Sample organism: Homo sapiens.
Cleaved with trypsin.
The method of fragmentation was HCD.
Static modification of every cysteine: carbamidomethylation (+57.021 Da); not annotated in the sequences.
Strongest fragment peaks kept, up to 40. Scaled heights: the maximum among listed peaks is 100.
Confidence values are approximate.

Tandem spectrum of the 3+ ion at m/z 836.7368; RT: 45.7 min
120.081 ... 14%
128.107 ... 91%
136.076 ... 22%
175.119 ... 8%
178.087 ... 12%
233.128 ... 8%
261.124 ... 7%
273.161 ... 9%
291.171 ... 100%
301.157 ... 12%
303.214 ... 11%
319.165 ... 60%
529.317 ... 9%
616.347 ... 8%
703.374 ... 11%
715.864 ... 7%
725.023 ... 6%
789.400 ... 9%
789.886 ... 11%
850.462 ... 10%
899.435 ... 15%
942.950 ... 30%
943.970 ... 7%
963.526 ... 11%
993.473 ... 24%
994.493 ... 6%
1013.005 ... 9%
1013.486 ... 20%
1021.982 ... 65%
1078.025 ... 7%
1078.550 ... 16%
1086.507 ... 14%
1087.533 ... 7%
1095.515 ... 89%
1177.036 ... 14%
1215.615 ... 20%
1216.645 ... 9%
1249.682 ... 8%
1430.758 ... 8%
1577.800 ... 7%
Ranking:
#1 [Acetyl]-LYFGTSGYFSQHDLFSSPEKR, probability 0.99
PTMs: acetylation on the N-terminus; Monoisotopic mass: 2507.1757 Da; Source protein: Thyroglobulin (TG, P01266); Protein positions: 375-395; Observed mass: 2507.189 Da; Order not fixed by the main ion series: G7-Y8, S10-Q11, L14-F15, P18-E19
Explained peaks:
291.171: a2
128.107: a1
1095.515: y19^2
1021.982: y18^2
319.165: b2
942.950: y16^2
993.473: y17^2
136.076: imm(Y)
1013.486: y18-17^2
1215.615: y10
1078.550: y9
899.435: y15^2
1177.036: y20^2
120.081: imm(F)
1086.507: y19-18^2
301.157: b2-18
703.374: y6
303.214: y2
963.526: y8
789.400: y13^2
529.317: y4
175.119: y1
616.347: y5
715.864: y12^2